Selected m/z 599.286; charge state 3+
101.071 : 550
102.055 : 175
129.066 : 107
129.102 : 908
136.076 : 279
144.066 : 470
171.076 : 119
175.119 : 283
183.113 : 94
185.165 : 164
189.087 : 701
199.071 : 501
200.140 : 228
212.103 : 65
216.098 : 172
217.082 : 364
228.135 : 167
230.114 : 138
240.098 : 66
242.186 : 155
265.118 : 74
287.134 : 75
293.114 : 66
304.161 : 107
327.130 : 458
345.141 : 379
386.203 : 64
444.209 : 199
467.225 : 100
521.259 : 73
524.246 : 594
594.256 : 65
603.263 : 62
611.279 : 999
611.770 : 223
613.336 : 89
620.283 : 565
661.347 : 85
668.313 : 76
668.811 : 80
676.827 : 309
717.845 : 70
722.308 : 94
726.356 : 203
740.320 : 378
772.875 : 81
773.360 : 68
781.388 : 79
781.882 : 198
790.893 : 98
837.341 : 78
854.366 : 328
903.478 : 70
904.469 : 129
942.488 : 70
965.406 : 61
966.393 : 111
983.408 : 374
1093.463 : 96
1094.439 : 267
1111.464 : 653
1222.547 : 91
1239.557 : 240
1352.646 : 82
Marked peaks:
mz,ion
175.119,y1 +R
304.161,y2 +E
467.225,y3 +Y
524.246,y4 +G
611.279,y5 +S
740.320,y6 +E
854.366,y7 +N
983.408,y8 +E
1111.464,y9 +Q
1239.557,y10 +K
620.283,y10++
1352.646,y11 +I
676.827,y11++
726.356,y12++ +V
217.082,b2 +DT
345.141,b3 +Q
444.209,b4 +V
942.488,b8
287.134,y2-NH3
594.256,y5-NH3
722.308,y6-H2O
837.341,y7-NH3
1093.463,y9-H2O
1094.439,y9-NH3
611.770,y10-NH3++
668.313,y11-NH3++
717.845,y12-NH3++
781.388,y13-H2O++
781.882,y13-NH3++
199.071,b2-H2O
327.130,b3-H2O
189.087,a2
200.140,internal-QV-CO
212.103,internal-TQ-H2O
228.135,internal-QV
230.114,internal-TQ
242.186,internal-IK
265.118,internal-YE-CO
293.114,internal-YE
386.203,internal-KQE
101.071,Imm-Q
102.055,Imm-E
136.076,Imm-Y
668.811,y11-NH3++ 13C
Rank 1: DTQVIKQENESGYER
Assignment confidence: secure, 99%
Mods: none
Molecular formula: C74H118N22O30
Calculated monoisotopic mass: 1794.8384 Da
Bonds covered: 13 of 14
Source protein: Heterogeneous nuclear ribonucleoprotein U-like protein 1 (HNRNPUL1, Q9BUJ2)
Protein's organism: Homo sapiens
Observed mass: 1794.836 Da
Termini: one end was not made by the enzyme
Order taken from the database: D1-T2

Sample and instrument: Organism(s): Homo sapiens. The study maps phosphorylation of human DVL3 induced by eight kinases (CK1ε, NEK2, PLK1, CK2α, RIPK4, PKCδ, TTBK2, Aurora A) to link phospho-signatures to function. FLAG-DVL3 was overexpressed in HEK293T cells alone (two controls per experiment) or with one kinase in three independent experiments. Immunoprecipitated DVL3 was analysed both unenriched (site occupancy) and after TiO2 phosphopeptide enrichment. Sample details: strain: HEK293T; material: cells, anti-FLAG immunoprecipitate (DVL3 gel band); genotype: FLAG-DVL3 overexpression; treatment: NEK2 co-expression; extract: unenriched digest. The sample was digested using trypsin. Fragmentation was carried out by HCD, with LTQ Orbitrap Elite as the instrument.